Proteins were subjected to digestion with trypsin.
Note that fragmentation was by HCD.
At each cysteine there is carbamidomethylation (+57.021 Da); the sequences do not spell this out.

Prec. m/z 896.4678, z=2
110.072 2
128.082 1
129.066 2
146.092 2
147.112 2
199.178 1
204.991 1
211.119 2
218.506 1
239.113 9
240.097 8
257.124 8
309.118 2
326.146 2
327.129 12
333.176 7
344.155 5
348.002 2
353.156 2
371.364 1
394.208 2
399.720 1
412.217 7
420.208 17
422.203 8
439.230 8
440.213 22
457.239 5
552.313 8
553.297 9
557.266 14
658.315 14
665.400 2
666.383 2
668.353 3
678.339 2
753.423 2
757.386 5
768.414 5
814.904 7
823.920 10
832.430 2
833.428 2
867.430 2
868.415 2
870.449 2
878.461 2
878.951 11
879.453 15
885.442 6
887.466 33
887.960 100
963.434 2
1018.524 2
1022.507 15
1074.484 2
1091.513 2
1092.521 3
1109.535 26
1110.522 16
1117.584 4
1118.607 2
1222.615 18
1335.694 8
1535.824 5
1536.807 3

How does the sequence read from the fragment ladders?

The precursor, m/z 896.4678 with charge state 2+, has neutral mass 1790.921 Da.

y fragments, read from the C-terminus, starting with one water and one proton (19.018):
y1 147.112: +128.094 = K
y? 333.176: +186.064 = maybe W, or A + D, or E + G; order not shown
y? 420.208: +87.032 = S
y? 557.266: +137.058 = H
y? 658.315: +101.049 = T
y? 757.386: +99.071 = V
y? 885.442: +128.056 = Q
y? 1022.507: +137.065 = H
y? 1109.535: +87.028 = S
y? 1222.615: +113.080 = L/I
y? 1335.694: +113.079 = L/I
y? 1535.824: +200.130 = maybe L/I + S, or T + V; order not shown
Intact peptide (MH+) less the final y ion: 256.10 = a mass that would fit Q + Q

b ladder, read from the N-terminal end, beginning with a proton (1.007):
b2 257.124: +256.117 = a mass that would fit Q + Q
b3 344.155: +87.031 = S
b4 457.239: +113.084 = L/I

Together the steps give <256.117>SLLLSHQVTHS<186.064>K, with each open stretch written as its mass. Read L as L or I.

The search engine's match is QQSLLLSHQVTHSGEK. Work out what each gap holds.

The gap of 256.117 is QQ, calculated 256.117.
The gap of 186.064 is GE, calculated 186.064.
The whole peptide comes to 1790.928 Da, against 1790.921 measured.

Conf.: 0.99
Labelled peaks:
- 110.07: immonium H
- 147.11: y1
- 239.11: b2-18
- 240.10: b2-17
- 257.12: b2
- 326.15: b3-18
- 327.13: b3-17
- 333.18: y3
- 344.16: b3
- 353.16: int SHQ
- 420.21: y4
- 439.23: b4-18
- 440.21: b4-17
- 457.24: b4
- 552.31: b5-18
- 553.30: b5-17
- 557.27: y5
- 658.32: y6
- 665.40: b6-18
- 666.38: b6-17
- 668.35: y12^2
- 757.39: y7
- 768.41: y14^2
- 814.90: b15-17^2
- 823.92: y15-17^2
- 832.43: y15^2
- 867.43: y8-18
- 868.42: y8-17
- 885.44: y8
- 887.47: precursor-18^2
- 887.96: precursor-17^2
- 1018.52: b9-17
- 1022.51: y9
- 1091.51: y10-18
- 1092.52: y10-18+i
- 1109.54: y10
- 1117.58: b10-17
- 1222.62: y11
- 1335.69: y12
- 1535.82: y14